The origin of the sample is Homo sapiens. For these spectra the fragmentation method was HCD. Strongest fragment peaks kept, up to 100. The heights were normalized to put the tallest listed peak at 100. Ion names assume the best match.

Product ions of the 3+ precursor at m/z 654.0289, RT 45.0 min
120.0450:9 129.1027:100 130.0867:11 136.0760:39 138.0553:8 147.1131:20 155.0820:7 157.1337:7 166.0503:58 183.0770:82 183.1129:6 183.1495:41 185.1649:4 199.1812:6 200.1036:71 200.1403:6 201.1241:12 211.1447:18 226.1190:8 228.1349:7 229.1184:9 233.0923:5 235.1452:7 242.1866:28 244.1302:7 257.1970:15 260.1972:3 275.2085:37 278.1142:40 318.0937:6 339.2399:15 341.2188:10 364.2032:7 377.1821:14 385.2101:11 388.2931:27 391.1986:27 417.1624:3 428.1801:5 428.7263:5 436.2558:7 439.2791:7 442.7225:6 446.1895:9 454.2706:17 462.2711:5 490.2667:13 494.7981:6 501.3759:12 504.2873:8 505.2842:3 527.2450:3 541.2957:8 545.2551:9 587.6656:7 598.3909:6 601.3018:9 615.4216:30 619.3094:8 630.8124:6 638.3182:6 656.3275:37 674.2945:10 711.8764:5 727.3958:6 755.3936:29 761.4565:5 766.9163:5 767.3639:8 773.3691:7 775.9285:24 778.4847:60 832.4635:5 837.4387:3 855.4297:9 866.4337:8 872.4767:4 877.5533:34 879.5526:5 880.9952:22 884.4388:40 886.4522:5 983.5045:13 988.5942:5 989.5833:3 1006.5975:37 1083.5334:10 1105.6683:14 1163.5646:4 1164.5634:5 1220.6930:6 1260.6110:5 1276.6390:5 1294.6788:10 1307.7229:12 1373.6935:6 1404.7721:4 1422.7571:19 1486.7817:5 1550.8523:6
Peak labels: 147.1131 is y1; 275.2085 is y2; 388.2931 is y3; 501.3759 is y4; 615.4216 is y5; 778.4847 is y6; 877.5533 is y7; 439.2791 is y7^2+; 1006.5975 is y8; 1105.6683 is y9; 1220.6930 is y10; 1307.7229 is y11; 1422.7571 is y12; 711.8764 is y12^2+; 1550.8523 is y13; 775.9285 is y13^2+; 832.4635 is y14^2+; 880.9952 is y15^2+; 587.6656 is y15^3+; 200.1036 is b2; 855.4297 is b8; 1083.5334 is b10; 129.1027 is y1-18; 130.0867 is y1-17; 257.1970 is y2-18; 598.3909 is y5-17; 761.4565 is y6-17; 988.5942 is y8-18; 494.7981 is y8-18^2+; 766.9163 is y13-18^2+; 872.4767 is y15-17^2+; 183.0770 is b2-17; 183.1495 is int(PL-28); 200.1403 is int(NI-28); 201.1241 is int(VE-28); 211.1447 is int(PL); 226.1190 is int(QP); 228.1349 is int(NI); 229.1184 is int(VE); 242.1866 is int(LK); 244.1302 is int(KD); 278.1142 is int(YN); 318.0937 is int(DSD); 339.2399 is int(PLK); 341.2188 is int(NII); 377.1821 is int(VYN); 391.1986 is int(YNI); 417.1624 is int(DSDV); 446.1895 is int(KDSD); 454.2706 is int(PLKD); 490.2667 is int(VYNI); 541.2957 is int(PLKDS); 656.3275 is int(PLKDSD); 136.0760 is Imm-Y
Best hit: AQPLKDSDVEVYNIIKK - 99%
Modifications: none | Calculated mass: 1959.0677 Da | Share of listed intensity explained: 73% | Cleavages seen: 15 of 16 | From protein: Serine hydroxymethyltransferase, cytosolic (SHMT1, P34896) | Position in protein: 23-39 | Taxon: Homo sapiens | Observed mass: 1959.065 Da